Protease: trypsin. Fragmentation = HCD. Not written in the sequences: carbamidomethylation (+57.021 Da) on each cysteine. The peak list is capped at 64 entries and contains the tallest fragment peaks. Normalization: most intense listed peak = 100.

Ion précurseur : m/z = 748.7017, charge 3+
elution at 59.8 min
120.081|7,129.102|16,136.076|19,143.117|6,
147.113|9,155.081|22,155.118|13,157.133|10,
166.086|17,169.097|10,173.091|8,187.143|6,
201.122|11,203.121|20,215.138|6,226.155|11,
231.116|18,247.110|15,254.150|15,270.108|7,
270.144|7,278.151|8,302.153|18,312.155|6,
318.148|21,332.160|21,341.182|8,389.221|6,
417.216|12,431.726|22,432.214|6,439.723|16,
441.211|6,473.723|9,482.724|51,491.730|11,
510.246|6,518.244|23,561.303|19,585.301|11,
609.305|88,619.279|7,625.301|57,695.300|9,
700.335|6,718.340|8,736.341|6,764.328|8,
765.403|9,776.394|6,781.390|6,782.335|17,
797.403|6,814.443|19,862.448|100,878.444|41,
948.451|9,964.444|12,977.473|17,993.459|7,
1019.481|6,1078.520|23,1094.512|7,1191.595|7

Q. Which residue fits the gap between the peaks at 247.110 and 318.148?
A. The gap equals 71.038 and corresponds to alanine (A), which has a residue mass of 71.037.

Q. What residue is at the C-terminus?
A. Residue: lysine (K).

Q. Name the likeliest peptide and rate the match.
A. VM[Oxidation]AVYDSVTAITDPGVPAYMK
Reliability: 0.99

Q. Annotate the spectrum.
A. y1 (147.11), y2 (278.15), y3 (441.21), y5 (609.31), y8 (862.45), y8++ (431.73), y9 (977.47), y10 (1078.52), y11 (1191.60), b2 (247.11), b3 (318.15), b4 (417.22), b6 (695.30), b7 (782.34), y1-H2O (129.10), b3-CH4SO (254.15), b7-CH4SO (718.34), b7-H2O (764.33), b9-H2O (964.44), a4 (389.22), DPG internal (270.11), PAY internal (332.16), PGVPAY internal (585.30), immonium Y (136.08)